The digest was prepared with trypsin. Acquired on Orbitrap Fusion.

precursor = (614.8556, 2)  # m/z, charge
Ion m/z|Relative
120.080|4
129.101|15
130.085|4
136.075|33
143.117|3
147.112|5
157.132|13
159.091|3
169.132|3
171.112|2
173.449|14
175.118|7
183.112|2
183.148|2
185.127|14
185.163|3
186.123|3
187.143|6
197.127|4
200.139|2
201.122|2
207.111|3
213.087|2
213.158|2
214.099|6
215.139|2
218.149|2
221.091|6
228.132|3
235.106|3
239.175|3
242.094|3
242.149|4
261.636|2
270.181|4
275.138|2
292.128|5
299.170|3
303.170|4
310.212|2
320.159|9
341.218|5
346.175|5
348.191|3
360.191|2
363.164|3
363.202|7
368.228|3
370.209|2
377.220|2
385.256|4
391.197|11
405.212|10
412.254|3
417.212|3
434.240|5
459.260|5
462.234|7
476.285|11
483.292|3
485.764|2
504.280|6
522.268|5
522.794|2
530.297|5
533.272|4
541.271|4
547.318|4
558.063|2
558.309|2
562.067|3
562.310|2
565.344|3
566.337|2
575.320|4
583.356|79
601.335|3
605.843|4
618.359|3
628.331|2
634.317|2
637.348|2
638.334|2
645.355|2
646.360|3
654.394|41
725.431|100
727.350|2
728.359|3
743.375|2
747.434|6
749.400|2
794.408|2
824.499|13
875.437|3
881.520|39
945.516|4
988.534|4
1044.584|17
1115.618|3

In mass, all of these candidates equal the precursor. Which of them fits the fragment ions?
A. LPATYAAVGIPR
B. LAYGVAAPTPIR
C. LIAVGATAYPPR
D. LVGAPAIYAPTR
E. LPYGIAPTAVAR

The peptide is LAYGVAAPTPIR (B). Per candidate, the matched b and y ions number 4 for A, 17 for B, 3 for C, 6 for D and 3 for E.

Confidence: secure, 99%
Interpreted peaks: 175.12 y1; 385.26 y3; 583.36 y5; 654.39 y6; 725.43 y7; 824.50 y8; 881.52 y9; 1044.58 y10; 522.79 y10^2+; 1115.62 y11; 558.31 y11^2+; 185.13 b2; 348.19 b3; 405.21 b4; 504.28 b5; 575.32 b6; 646.36 b7; 368.23 y3-17; 565.34 y5-18; 157.13 a2; 377.22 a4; 476.29 a5; 618.36 a7; 605.84 parent-18^2+; 143.12 int(VA-28); 171.11 int(VA); 207.11 int(AY-28); 221.09 int(YG); 228.13 int(GVA); 235.11 int(AY); 242.15 int(VAA); 292.13 int(AYG); 299.17 int(GVAA); 320.16 int(YGV); 391.20 int(AYGV); 136.08 immonium Y